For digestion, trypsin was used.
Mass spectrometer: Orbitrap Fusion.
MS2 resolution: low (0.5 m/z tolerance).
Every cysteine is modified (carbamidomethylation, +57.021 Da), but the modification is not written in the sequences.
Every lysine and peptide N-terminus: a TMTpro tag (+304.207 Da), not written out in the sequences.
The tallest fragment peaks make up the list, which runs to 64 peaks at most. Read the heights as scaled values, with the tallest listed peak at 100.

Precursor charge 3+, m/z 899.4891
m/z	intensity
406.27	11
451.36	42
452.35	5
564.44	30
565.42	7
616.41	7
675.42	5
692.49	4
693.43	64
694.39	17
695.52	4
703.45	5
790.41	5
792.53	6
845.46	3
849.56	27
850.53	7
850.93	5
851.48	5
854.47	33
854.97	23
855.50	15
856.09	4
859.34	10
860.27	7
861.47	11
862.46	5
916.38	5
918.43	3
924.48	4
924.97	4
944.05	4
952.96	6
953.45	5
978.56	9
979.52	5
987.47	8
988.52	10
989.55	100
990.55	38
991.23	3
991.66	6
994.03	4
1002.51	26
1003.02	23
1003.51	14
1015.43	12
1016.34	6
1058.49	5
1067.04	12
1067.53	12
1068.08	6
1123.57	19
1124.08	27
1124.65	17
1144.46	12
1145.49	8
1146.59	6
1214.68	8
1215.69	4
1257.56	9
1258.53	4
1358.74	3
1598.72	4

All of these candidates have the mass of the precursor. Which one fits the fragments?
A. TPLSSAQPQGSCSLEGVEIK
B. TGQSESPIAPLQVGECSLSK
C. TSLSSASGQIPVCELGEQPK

A, which is TPLSSAQPQGSCSLEGVEIK.

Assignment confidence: 0.99
Annotation: {"451.36": "y1", "564.44": "y2", "693.43": "y3", "792.53": "y4", "849.56": "y5", "978.56": "y6", "854.47": "y13^2", "918.43": "y14^2", "406.27": "b1", "616.41": "b3", "703.45": "b4", "790.41": "b5", "861.47": "b6", "989.55": "b7", "1214.68": "b9", "1358.74": "b11", "924.48": "b15^2", "952.96": "b16^2", "1002.51": "b17^2", "1067.04": "b18^2", "1123.57": "b19^2", "845.46": "y13-H2O^2", "988.52": "y16-H2O^2", "850.93": "b14-H2O^2", "944.05": "b16-H2O^2", "452.35": "y1 iso1", "565.42": "y2 iso1", "694.39": "y3 iso1", "850.53": "y5 iso1", "862.46": "b6 iso1", "979.52": "y6 iso1", "990.55": "b7 iso1", "1215.69": "b9 iso1"}